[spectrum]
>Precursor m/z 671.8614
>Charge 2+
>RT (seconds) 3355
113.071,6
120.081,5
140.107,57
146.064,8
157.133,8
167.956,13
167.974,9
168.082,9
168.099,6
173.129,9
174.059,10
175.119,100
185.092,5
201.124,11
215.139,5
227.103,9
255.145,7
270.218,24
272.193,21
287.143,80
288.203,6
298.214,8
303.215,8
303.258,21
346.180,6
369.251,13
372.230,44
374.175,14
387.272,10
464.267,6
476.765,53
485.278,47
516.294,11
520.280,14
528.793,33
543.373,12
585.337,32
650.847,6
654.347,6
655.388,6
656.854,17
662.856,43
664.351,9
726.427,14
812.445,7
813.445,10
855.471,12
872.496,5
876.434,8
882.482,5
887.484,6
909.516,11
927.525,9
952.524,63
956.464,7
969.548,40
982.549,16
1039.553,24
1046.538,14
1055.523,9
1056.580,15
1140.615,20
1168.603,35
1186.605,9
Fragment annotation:
y1 +R: 175.119
y2 +L: 288.203
y3 +V: 387.272
y4 +R: 543.373
y6^2 +AE: 372.230
y7 +E: 872.496
y8 +P: 969.548
y8^2: 485.278
y9 +S: 1056.580
y9^2: 528.793
y10^2 +L: 585.337
b1 +(+42.01)-M: 174.059
b2 +L: 287.143
b3 +S: 374.175
b9: 1055.523
b10 +L: 1168.603
y5-17: 655.388
y6-17: 726.427
y7-17: 855.471
y8-17: 952.524
y8-17^2: 476.765
y9-17: 1039.553
y9-17^2: 520.280
a1: 146.064
a3: 346.180
a10: 1140.615
p-18^2: 662.856
LS-28 internal: 173.129
SP internal: 185.092
LS internal: 201.124
PE internal: 227.103
Best candidate: (+42.01)-MLSPEAERVLR (confidence 0.99)
Mods: acetylation on the N-terminus | Elemental formula: C57H99N17O18S | Precursor error: +0.6 ppm | Taxon: Homo sapiens | Neutral mass: 1341.708 Da

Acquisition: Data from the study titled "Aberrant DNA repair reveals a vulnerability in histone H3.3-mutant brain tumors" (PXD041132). The sample was taken from Homo sapiens. Sample conditions: strain: U2OS; material: cells (histone gel bands from total extract). Proteolytic enzyme: trypsin. Peptides were fragmented with HCD and the spectra were recorded on Q Exactive HF.